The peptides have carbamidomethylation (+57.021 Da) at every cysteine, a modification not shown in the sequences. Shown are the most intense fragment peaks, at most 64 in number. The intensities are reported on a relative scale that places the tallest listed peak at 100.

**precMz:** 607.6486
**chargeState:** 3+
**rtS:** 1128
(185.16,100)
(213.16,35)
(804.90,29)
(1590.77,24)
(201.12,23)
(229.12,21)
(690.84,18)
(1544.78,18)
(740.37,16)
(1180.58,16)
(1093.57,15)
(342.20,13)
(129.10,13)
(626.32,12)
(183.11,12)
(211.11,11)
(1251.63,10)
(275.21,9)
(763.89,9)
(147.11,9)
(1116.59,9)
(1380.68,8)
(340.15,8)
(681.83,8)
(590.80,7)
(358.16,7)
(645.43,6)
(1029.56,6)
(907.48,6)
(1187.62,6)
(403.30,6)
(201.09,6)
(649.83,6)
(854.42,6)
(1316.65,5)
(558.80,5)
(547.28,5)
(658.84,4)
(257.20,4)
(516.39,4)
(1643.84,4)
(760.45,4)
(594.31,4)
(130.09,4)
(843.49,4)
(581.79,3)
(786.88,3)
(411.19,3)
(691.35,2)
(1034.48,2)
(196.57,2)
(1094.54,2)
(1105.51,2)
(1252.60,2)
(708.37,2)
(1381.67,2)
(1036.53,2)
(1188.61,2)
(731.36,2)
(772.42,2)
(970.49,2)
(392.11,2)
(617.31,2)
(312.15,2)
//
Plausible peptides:
#1 LVEVEASGEM[Oxidation]DELKKK - 99%
PTMs: oxidation on M10
Molecular formula: C77H133N19O29S
Calculated monoisotopic mass: 1819.9237 Da
Intensity explained: 90%
Bond coverage: 15 of 15
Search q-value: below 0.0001
Source protein: histidine kinase (SMACR_00616, A0A8S8ZHC5)
Protein positions: 665-680
Protein's organism: Sordaria macrospora
Neutral mass: 1819.924 Da
Peak assignments: {"129.10": "y1-18", "130.09": "y1-17", "147.11": "y1", "185.16": "a2", "201.09": "EA internal", "201.12": "VE-28 internal", "211.11": "VE-18 internal", "213.16": "b2", "229.12": "VE internal", "257.20": "y2-18", "275.21": "y2", "340.15": "EVE-18 internal", "342.20": "b3", "358.16": "EVE internal", "392.11": "EM[Oxidation]D internal", "403.30": "y3", "516.39": "y4", "547.28": "y9^2+", "558.80": "y10-64^2+", "581.79": "y10-18^2+", "590.80": "y10^2+", "594.31": "y11-64^2+", "617.31": "y11-18^2+", "626.32": "y11^2+", "645.43": "y5", "658.84": "y12-64^2+", "681.83": "y12-18^2+", "690.84": "y12^2+", "708.37": "y13-64^2+", "731.36": "y13-18^2+", "740.37": "y13^2+", "760.45": "y6", "804.90": "y14^2+", "843.49": "y7-64", "854.42": "y15^2+", "907.48": "y7", "1029.56": "y9-64", "1036.53": "y8", "1093.57": "y9", "1116.59": "y10-64", "1180.58": "y10", "1187.62": "y11-64", "1251.63": "y11", "1380.68": "y12", "1544.78": "y14-64", "1590.77": "y14-18", "1643.84": "y15-64"}

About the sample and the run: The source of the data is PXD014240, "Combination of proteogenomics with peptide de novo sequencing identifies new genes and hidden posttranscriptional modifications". Material from Sordaria macrospora was analysed. Recorded for this sample: strain: R19027 (wild type); genotype: wild type; genome: PRJNA391581; material: mycelium; time: 7 days; medium: BMM liquid medium; method: trypsin digestion, pH 8. Enzyme: trypsin.